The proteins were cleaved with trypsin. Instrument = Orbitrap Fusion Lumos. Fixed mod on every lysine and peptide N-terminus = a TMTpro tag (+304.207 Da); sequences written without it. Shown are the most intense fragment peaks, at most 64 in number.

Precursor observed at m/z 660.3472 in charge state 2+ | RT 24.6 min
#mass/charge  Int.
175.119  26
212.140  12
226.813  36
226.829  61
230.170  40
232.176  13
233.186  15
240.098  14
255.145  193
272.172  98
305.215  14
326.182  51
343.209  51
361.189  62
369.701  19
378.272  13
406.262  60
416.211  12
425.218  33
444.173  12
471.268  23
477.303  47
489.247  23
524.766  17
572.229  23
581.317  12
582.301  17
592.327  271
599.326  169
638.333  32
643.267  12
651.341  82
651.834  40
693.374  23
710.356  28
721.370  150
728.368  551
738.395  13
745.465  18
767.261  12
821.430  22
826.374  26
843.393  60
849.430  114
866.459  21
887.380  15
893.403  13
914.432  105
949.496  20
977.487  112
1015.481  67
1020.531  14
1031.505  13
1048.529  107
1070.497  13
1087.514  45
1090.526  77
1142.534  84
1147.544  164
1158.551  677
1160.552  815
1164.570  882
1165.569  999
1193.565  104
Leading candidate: TADEQQAPR
Probability: 0.99
Modifications: only the fixed ones | Calculated monoisotopic mass: 1318.6802 Da | Error: -0.3 ppm | Stretches of unproven order: none
Annotation: y1 (175.12) | y2-NH3 (255.15) | y2 (272.17) | tag ion (305.22) | y3-NH3 (326.18) | y3 (343.21) | a1 (378.27) | b1 (406.26) | int QQAP (425.22) | int ADEQ (444.17) | y4 (471.27) | b2 (477.30) | y5-NH3 (582.30) | b3 (592.33) | y5 (599.33) | precursor-H2O++ (651.34) | precursor-NH3++ (651.83) | a4 (693.37) | y6-H2O (710.36) | b4 (721.37) | y6 (728.37) | a5 (821.43) | y7-NH3 (826.37) | y7 (843.39) | b5 (849.43) | y8 (914.43) | a6 (949.50) | b6 (977.49) | a7 (1020.53) | b7-NH3 (1031.51) | b7 (1048.53)